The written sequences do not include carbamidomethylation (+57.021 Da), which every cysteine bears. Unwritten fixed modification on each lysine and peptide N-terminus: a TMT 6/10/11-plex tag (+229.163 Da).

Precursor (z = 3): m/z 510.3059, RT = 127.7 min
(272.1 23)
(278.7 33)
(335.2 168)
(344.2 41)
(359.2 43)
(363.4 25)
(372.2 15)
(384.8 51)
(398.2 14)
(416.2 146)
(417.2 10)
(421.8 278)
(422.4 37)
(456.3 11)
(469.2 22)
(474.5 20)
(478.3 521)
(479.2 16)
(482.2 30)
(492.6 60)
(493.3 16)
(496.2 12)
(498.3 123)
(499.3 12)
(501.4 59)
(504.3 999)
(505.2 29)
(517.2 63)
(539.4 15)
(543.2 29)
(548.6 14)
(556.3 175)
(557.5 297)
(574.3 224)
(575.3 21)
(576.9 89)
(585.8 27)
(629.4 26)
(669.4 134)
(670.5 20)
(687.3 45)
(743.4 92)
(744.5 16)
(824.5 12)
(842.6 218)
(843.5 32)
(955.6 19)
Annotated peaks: 272.1 = y2, 278.7 = y6-H2O++, 335.2 = y7-H2O++, 344.2 = y7++, 359.2 = y3, 384.8 = y8-H2O++, 416.2 = y4, 417.2 = y4 isotope, 421.8 = b5++, 456.3 = b2, 478.3 = b6++, 498.3 = b7-H2O++ or b7-NH3++, 504.3 = prec-H2O+++, 517.2 = y5, 556.3 = y6-H2O, 557.5 = b3 or b8++, 574.3 = y6, 575.3 = y6 isotope, 576.9 = b9-H2O++, 585.8 = b9++, 629.4 = b10++, 687.3 = y7, 743.4 = b4, 744.5 = b4 isotope, 842.6 = b5, 843.5 = b5 isotope, 955.6 = b6
Top hit: LLTWVIGTGSPR
Confidence: confident, 99%
Chemical formula: C68[13C]4H118N17[15N]O18
Calculated mass: 1527.8976 Da
Mass error: -1.1 ppm
Matched intensity: 87%
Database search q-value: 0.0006
Precursor neutral mass: 1527.896 Da
Order taken from the database: L1-L2, T3-W4, P11-R12

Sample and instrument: The sample was prepared from Homo sapiens. Sample details: fraction: 18. enzyme=trypsin. Instrument = Orbitrap Fusion Lumos; fragmentation = CID. Fragments were measured at unit resolution, so match them within 0.5 m/z.